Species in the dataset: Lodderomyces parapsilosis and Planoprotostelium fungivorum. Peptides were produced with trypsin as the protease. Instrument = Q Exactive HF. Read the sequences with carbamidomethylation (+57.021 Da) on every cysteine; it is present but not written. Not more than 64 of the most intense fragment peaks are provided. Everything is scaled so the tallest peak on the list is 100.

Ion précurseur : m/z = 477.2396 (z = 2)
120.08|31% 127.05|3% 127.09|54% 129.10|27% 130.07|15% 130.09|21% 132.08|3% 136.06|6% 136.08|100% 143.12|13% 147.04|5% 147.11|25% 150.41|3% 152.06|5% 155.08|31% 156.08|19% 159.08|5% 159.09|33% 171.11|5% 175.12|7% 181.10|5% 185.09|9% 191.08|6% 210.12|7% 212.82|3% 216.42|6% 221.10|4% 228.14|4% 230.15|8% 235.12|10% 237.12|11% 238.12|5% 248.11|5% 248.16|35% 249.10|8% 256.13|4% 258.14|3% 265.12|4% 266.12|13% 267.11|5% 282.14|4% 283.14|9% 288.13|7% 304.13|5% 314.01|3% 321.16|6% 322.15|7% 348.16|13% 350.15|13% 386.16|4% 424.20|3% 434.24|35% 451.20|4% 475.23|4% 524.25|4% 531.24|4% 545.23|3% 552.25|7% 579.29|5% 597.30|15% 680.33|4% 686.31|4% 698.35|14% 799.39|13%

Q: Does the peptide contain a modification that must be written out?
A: Negative.

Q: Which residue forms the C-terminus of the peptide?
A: Lysine, symbol K.

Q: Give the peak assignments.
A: y1 +K 147.11; y2 +T 248.16; y3 +W 434.24; y4 +Y 597.30; y5 +T 698.35; y6 +T 799.39; b2 +GP 155.08; b3 +T 256.13; y1-H2O 129.10; y1-NH3 130.09; y2-H2O 230.15; y4-H2O 579.29; y5-H2O 680.33; b3-H2O 238.12; a2 127.09; a3 228.14; internal TY-CO 237.12; internal TY 265.12; internal WT 288.13; internal YW-CO 322.15; internal YW 350.15; internal TYW 451.20; internal TTYW 552.25; immonium Y 136.08; immonium W 159.09

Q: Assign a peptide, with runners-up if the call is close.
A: GPTTYWTK, 99%